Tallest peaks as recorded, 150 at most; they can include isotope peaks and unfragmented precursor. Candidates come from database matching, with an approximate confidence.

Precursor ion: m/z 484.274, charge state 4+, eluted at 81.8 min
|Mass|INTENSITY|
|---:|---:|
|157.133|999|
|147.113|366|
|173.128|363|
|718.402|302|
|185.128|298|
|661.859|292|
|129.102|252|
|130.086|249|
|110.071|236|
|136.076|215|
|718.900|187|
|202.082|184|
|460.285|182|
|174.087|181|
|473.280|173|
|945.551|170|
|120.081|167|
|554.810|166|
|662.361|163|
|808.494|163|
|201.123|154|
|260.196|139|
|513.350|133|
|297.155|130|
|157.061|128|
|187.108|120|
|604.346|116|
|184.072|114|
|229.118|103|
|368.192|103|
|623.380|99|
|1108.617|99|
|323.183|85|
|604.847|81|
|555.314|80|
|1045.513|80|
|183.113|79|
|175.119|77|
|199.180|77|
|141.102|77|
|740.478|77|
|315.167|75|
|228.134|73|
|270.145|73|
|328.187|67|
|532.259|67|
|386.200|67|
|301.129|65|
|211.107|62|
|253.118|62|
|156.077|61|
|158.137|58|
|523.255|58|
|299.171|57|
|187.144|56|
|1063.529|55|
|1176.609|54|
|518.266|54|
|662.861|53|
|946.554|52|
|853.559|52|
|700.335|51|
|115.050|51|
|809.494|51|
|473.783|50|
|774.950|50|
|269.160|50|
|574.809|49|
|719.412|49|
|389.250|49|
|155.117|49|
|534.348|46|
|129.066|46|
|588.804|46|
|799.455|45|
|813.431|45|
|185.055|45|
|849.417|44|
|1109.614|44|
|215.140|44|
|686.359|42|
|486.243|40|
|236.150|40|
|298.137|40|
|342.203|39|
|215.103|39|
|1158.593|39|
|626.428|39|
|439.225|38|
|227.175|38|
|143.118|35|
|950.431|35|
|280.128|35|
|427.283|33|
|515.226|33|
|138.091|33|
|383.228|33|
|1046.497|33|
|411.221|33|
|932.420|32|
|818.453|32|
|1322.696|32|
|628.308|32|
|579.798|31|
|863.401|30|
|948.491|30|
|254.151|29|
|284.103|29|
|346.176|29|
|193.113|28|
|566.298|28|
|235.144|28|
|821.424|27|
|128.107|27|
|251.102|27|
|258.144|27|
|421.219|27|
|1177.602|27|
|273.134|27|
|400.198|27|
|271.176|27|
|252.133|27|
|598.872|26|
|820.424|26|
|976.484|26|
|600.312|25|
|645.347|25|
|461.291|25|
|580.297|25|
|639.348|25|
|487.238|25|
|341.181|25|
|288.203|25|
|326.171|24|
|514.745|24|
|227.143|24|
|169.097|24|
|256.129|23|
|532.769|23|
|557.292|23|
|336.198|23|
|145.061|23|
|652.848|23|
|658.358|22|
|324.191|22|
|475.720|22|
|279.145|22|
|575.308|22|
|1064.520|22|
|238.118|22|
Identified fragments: 110.07: Imm-H, 129.10: y1-H2O, 130.09: y1-NH3, 136.08: Imm-Y, 147.11: y1, 157.13: a2, 158.14: a2 isotope, 173.13: internal SI-CO, 174.09: internal NS-CO, 183.11: internal SI-H2O, 184.07: internal NS-H2O, 185.13: b2, 187.11: internal DV-CO, 187.14: y3++, 199.18: internal II-CO, 201.12: internal SI, 202.08: internal NS, 215.10: internal DV, 227.18: internal II, 228.13: internal LN, 229.12: internal ID, 251.10: internal YS, 260.20: y2, 271.18: a3, 273.13: internal YH-CO, 297.16: internal LNS-H2O, 299.17: b3, 301.13: internal YH, 315.17: internal LNS, 323.18: internal HK[+57.0215], 328.19: internal IDV, 342.20: internal IID, 368.19: b4-H2O, 386.20: b4, 400.20: internal VYH, 473.28: y7++, 473.78: y7++ isotope, 486.24: internal YHK[+57.0215], 515.23: internal DVYH, 554.81: y8++, 555.31: y8++ isotope, 604.35: y9++, 604.85: y9++ isotope, 623.38: y5, 652.85: y10-H2O++, 661.86: y10++, 662.36: y10++ isotope, 662.86: y10++ 2nd isotope, 718.40: y11++, 718.90: y11++ isotope, 774.95: y12++, 808.49: y6, 809.49: y6 isotope, 818.45: y13++, 945.55: y7, 946.55: y7 isotope, 1108.62: y8, 1109.61: y8 isotope
Top hit: ALNSIIDVYHK[+57.0215]YSLIK, probability 85% or something unlisted, probability 15%
Chemical formula: C90H144N22O25
Calculated mass: 1933.0673 Da
Cleavages seen: 13 of 15
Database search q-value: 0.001
Species: Homo sapiens
Precursor neutral mass: 1933.067 Da
Residues the ladder does not order: A1-L2, Y12-S13

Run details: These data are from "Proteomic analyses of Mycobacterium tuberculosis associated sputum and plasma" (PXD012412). Organisms in this study: Mycobacterium tuberculosis and Homo sapiens. Sample conditions: extract: FASP tryptic digest. Protein digestion was performed with trypsin. Acquisition details: instrument Q Exactive, fragmentation HCD.